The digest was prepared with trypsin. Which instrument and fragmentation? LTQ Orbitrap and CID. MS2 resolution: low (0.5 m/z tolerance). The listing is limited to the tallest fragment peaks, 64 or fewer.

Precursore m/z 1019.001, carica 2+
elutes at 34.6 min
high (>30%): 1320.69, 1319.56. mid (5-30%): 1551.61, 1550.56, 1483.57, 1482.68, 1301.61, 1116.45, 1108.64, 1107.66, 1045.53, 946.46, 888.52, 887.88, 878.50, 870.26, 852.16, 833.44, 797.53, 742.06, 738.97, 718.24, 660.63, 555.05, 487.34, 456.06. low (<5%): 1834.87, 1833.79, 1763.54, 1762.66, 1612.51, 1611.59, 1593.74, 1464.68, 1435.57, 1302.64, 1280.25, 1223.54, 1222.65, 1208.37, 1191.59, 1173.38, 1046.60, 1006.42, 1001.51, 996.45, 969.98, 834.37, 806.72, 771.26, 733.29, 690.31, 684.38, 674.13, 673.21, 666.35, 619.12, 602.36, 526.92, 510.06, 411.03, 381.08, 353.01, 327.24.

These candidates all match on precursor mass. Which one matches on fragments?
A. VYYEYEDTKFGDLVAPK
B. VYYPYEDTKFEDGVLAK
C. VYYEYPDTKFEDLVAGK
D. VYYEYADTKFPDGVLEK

Option C. Compare the matched b and y ions: 12 for A, 12 for B, 19 for C and 10 for D.

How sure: near certain
Explained peaks: 487.34 y5, 555.05 b4, 602.36 y6, 690.31 a5, 718.24 b5, 742.06 y13(2+), 878.50 y8, 887.88 y15(2+), 1006.42 y9, 1107.66 y10, 1108.64 y10+i, 1222.65 y11, 1223.54 y11+i, 1301.61 y12-H2O, 1319.56 y12, 1320.69 y12+i, 1435.57 b11, 1464.68 y13-H2O, 1482.68 y13, 1483.57 y13+i, 1550.56 b12, 1551.61 b12+i, 1593.74 y14-H2O, 1611.59 y14, 1762.66 b14, 1763.54 b14+i, 1833.79 b15, 1834.87 b15+i